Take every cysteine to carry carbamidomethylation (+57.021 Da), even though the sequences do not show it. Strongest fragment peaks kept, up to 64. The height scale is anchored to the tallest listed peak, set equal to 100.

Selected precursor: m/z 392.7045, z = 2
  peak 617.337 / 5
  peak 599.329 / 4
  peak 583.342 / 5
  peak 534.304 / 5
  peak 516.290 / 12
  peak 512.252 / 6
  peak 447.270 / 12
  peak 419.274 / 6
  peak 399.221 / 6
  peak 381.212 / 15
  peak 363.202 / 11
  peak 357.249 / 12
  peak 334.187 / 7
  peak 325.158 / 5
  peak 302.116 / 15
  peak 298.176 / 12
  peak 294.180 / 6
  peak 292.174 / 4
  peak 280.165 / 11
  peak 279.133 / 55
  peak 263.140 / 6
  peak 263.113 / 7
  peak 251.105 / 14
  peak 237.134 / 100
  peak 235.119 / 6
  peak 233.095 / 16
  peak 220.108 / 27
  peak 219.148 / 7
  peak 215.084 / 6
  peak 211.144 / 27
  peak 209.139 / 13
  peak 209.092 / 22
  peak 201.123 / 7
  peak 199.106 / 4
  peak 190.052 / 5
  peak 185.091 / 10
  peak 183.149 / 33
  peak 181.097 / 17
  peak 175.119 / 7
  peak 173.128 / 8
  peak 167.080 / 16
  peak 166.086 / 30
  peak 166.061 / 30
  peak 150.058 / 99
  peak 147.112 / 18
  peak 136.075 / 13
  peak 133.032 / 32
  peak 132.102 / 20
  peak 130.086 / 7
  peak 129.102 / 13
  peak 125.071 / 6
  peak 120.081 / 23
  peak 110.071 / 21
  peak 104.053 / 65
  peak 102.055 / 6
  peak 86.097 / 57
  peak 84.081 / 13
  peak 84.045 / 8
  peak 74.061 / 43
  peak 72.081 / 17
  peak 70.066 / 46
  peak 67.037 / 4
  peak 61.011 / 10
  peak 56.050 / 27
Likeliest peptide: VHPISTM
Confidence: 95%
Modified residues: none
Elemental formula: C34H57N9O10S
Theoretical neutral mass: 783.3949 Da
Precursor error: -0.6 ppm
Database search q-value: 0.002
Protein: L-lactate dehydrogenase A chain (Ldha, P06151)
Neutral mass: 783.394 Da
Specificity: one end was not made by the enzyme
Order not shown by the fragments: V1-H2
Annotated peaks:
| m/z | ion |
|---|---|
| 150.058 | y1 |
| 251.105 | y2 |
| 237.134 | b2 |
| 334.187 | b3 |
| 447.270 | b4 |
| 534.304 | b5 |
| 233.095 | y2-H2O |
| 516.290 | b5-H2O |
| 617.337 | b6-H2O |
| 209.139 | a2 |
| 419.274 | a4 |
| 173.128 | int(IS-CO) |
| 183.149 | int(PI-CO) |
| 201.123 | int(IS) |
| 211.144 | int(PI) |
| 235.119 | int(HP) |
| 280.165 | int(PIS-H2O) |
| 298.176 | int(PIS) |
| 399.221 | int(PIST) |
| 70.066 | imm. P |
| 72.081 | imm. V |
| 74.061 | imm. T |
| 86.097 | imm. L/I |
| 104.053 | imm. M |
| 110.071 | imm. H |

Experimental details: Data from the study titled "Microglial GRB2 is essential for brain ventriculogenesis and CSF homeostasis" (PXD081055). Sample origin: Mus musculus. Conditions of this sample: material: whole brain; genotype: microglia-specific Grb2 knockout (Cx3cr1-Cre Grb2 fl/fl); health: hydrocephalus. The digest was prepared with trypsin. The measurements used Q Exactive Plus as the mass spectrometer and HCD for fragmentation.